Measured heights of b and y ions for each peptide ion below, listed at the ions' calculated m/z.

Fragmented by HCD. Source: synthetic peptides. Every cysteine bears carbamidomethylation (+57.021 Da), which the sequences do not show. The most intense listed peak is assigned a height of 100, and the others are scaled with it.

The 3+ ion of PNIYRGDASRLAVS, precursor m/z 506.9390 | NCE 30
106.050		7 (y1)
205.118		2 (y2)
212.103		15 (b2)
325.187		2 (b3)
408.704		2 (b7²⁺)
516.283		2 (y10²⁺)
597.815		23 (y11²⁺)
632.373		1 (y6)
654.357		44 (y12²⁺)
657.849		10 (b12²⁺)
707.383		7 (b13²⁺)
711.378		100 (y13²⁺)
875.458		1 (y9)

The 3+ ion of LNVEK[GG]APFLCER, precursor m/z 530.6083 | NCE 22
175.119		4 (y1)
228.134		55 (b2)
289.142		6 (y4²⁺)
304.162		6 (y2)
327.203		12 (b3)
385.214		11 (b6²⁺)
411.202		100 (y6²⁺)
433.740		4 (b7²⁺)
446.721		9 (y7²⁺)
456.245		12 (b4)
464.192		25 (y3)
507.274		6 (b8²⁺)
563.816		6 (b9²⁺)
567.790		24 (y8²⁺)
577.276		39 (y4)
632.311		41 (y9²⁺)
681.845		88 (y10²⁺)
698.383		7 (b5)
724.345		23 (y5)
738.867		46 (y11²⁺)
769.420		44 (b6)
821.397		74 (y6)
892.435		12 (y7)
1013.541		5 (b8)

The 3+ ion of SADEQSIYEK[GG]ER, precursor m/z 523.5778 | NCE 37
159.076		27 (b2)
175.119		28 (y1)
274.103		12 (b3)
304.162		11 (y2)
338.175		1 (y4²⁺)
403.146		6 (b4)
419.706		4 (y5²⁺)
531.205		4 (b5)
546.299		38 (y3)
618.237		4 (b6)
675.342		46 (y4)
838.405		100 (y5)
951.489		17 (y6)
1038.521		29 (y7)
1166.580		3 (y8)

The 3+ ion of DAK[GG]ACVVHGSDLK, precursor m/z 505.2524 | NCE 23
147.113		6 (y1)
187.071		9 (b2)
260.197		86 (y2)
328.672		5 (y6²⁺)
378.206		3 (y7²⁺)
429.209		44 (b3)
462.256		100 (y4)
498.240		4 (b8²⁺)
500.246		9 (b4)
507.755		16 (y9²⁺)
519.277		6 (y5)
543.274		100 (y10²⁺)
570.267		4 (b10²⁺)
627.780		95 (b11²⁺)
656.336		14 (y6)
660.277		3 (b5)
664.343		44 (y11²⁺)
684.322		3 (b12²⁺)
699.862		4 (y12²⁺)
759.345		6 (b6)
858.414		4 (b7)

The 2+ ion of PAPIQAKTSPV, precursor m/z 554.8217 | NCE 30
118.086		4 (y1)
169.097		27 (b2)
215.139		39 (y2)
266.150		3 (b3)
302.171		5 (y3)
379.234		2 (b4)
422.250		3 (y8²⁺)
447.756		3 (b9²⁺)
470.777		100 (y9²⁺)
496.282		2 (b10²⁺)
506.295		12 (y10²⁺)
507.293		5 (b5)
531.314		6 (y5)
602.351		12 (y6)
706.425		2 (b7)
730.409		27 (y7)
843.493		9 (y8)
894.504		7 (b9)
940.546		22 (y9)
1011.583		3 (y10)

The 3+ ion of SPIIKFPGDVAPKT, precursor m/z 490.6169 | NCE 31
120.066		40 (y1)
185.092		73 (b2)
248.160		15 (y2)
258.163		5 (y5²⁺)
298.176		39 (b3)
343.715		2 (b6²⁺)
345.213		88 (y3)
392.714		33 (y8²⁺)
411.260		15 (b4)
416.250		37 (y4)
420.753		4 (b8²⁺)
466.248		8 (y9²⁺)
478.266		19 (b9²⁺)
515.319		19 (y5)
527.800		12 (b10²⁺)
530.295		51 (y10²⁺)
539.355		5 (b5)
563.319		7 (b11²⁺)
586.837		57 (y11²⁺)
630.346		13 (y6)
643.379		56 (y12²⁺)
686.424		19 (b6)
687.367		18 (y7)
691.906		11 (y13²⁺)
784.420		100 (y8)
931.488		57 (y9)
955.525		11 (b9)
1054.593		4 (b10)
1059.583		19 (y10)
1125.630		6 (b11)

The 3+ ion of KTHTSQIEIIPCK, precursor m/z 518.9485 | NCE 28
147.113		5 (y1)
278.148		3 (b5²⁺)
307.143		7 (y2)
342.177		16 (b6²⁺)
367.209		5 (b3)
398.719		20 (b7²⁺)
404.196		100 (y3)
463.241		34 (b8²⁺)
468.257		1 (b4)
517.280		24 (y4)
519.783		21 (b9²⁺)
555.289		3 (b5)
576.325		1 (b10²⁺)
630.364		27 (y5)
683.347		22 (b6)
759.407		31 (y6)
796.431		9 (b7)
872.491		8 (y7)
925.474		14 (b8)
1038.558		7 (b9)

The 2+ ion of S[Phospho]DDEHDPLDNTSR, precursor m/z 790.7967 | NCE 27
175.119		3 (y1)
262.151		2 (y2)
363.199		3 (y3)
398.060		2 (b3)
477.242		28 (y4)
527.749		24 (y9²⁺)
592.269		31 (y5)
649.784		25 (y11²⁺)
664.161		9 (b5)
705.353		2 (y6)
707.297		15 (y12²⁺)
779.188		23 (b6)
802.405		100 (y7)
917.432		33 (y8)
989.325		2 (b8)
1054.491		9 (y9)
1104.352		7 (b9)
1183.534		2 (y10)